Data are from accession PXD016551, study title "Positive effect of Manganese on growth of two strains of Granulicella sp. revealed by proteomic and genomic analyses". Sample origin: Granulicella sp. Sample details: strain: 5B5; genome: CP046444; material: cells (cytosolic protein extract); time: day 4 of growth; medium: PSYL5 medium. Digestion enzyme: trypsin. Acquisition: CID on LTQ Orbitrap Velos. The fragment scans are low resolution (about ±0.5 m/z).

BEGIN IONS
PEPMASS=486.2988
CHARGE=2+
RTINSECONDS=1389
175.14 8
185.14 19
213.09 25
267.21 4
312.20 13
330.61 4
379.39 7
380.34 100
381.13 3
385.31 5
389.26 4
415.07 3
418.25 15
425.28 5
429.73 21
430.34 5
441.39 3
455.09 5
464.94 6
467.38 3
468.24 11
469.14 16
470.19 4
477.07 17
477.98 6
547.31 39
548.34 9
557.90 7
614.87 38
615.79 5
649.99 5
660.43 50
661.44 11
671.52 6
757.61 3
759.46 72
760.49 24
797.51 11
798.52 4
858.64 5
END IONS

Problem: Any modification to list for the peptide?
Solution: No, there is none to report.

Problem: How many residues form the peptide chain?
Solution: Peptide length = 8 residues.

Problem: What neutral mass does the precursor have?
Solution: 970.583 Da, calculated as (m/z − 1.00728) × 2.

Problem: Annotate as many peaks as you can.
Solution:
ion	m/z
y1	175.14
a2	185.14
b2	213.09
b3	312.20
y5++	330.61
y6++	380.34
y3	418.25
b4	425.28
y7++	429.73
p-H2O++	477.07
y4	547.31
y4 isotope	548.34
y5	660.43
y5 isotope	661.44
y6	759.46
y6 isotope	760.49
b7	797.51
b7 isotope	798.52
y7	858.64

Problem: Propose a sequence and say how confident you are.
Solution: {"IVVIEKDR": 0.99}

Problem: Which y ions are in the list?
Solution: y1, y3, y4, y5, y6 and y7.